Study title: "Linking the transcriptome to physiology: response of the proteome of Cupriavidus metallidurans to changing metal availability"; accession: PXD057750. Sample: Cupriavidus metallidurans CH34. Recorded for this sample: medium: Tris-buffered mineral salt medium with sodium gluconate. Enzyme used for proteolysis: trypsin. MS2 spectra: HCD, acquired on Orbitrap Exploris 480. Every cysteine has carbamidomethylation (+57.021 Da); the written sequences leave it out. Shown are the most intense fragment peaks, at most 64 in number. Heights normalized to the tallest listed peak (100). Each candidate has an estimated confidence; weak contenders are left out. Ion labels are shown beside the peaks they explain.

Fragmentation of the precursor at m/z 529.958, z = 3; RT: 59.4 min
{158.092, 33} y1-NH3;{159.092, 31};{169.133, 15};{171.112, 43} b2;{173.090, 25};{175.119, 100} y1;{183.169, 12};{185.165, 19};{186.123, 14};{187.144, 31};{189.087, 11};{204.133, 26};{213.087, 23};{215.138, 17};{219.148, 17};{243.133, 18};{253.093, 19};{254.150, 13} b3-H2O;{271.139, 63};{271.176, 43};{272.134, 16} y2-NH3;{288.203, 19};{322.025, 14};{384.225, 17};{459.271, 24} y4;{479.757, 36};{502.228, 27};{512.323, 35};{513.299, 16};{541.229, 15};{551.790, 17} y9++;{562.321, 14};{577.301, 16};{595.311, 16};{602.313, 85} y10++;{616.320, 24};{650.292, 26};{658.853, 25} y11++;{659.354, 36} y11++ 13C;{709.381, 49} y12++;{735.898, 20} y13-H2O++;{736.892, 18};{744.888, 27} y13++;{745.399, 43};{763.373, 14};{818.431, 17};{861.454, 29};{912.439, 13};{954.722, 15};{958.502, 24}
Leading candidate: VATITFQRPDVANR, near certain
Modified residues: none; Molecular formula: C69H114N22O21; Calculated mass: 1586.8529 Da; Bonds covered: 7 of 13; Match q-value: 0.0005; Protein: Enoyl-CoA hydratase/isomerase (Rmet_4100, Q1LFV9); Position in protein: 16-29; Species: Cupriavidus metallidurans; Measured neutral mass: 1586.852 Da; Stretches of unproven order: F6-D10, V11-N13